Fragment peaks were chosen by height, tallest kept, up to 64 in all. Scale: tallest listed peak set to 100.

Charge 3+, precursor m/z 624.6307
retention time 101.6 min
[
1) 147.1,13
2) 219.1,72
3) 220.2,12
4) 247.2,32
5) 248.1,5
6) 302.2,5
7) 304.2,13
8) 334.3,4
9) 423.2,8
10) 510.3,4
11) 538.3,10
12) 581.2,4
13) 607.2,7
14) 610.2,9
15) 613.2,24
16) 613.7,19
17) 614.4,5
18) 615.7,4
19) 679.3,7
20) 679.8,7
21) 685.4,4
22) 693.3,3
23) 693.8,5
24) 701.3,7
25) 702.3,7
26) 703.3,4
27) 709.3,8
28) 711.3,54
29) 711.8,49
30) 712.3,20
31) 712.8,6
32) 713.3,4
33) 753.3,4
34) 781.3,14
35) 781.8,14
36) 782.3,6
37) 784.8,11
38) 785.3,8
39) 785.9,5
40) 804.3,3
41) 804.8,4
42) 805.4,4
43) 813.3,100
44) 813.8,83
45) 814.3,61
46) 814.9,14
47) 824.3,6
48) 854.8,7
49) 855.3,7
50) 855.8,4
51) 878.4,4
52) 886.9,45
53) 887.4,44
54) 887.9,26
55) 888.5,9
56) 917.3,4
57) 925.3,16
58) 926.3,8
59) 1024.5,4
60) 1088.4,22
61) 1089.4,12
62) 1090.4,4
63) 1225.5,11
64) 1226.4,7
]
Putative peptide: VFGFPVHYTDVSNM(ox)SR - almost certain
Elemental formula: C84H122N22O25S
Monoisotopic mass: 1870.8672 Da
Mass error: +1.6 ppm
Share of listed intensity explained: 47%
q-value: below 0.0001
Protein: DNA (cytosine-5)-methyltransferase 3A (Dnmt3a, O88508)
Protein positions: 863-878
What each peak is:
610.2	y5
709.3	y6
824.3	y7
925.3	y8
1088.4	y9
1225.5	y10
613.2	y10++
711.3	y12++
784.8	y13++
813.3	y14++
886.9	y15++
247.2	b2
304.2	b3
702.3	y12-H2O++
804.3	y14-H2O++
219.1	a2
423.2	a4
926.3	y8 M+1
1089.4	y9 M+1
1226.4	y10 M+1

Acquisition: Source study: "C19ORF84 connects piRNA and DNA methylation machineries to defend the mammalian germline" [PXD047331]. Taxonomy: Mus musculus. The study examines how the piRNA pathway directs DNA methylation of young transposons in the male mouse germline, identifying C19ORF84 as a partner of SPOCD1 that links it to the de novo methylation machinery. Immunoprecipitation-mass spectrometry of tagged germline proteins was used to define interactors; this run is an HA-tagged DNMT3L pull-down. Proteins were digested with trypsin. Spectra were recorded on Orbitrap Fusion Lumos using HCD fragmentation. MS2 resolution: low (0.5 m/z tolerance).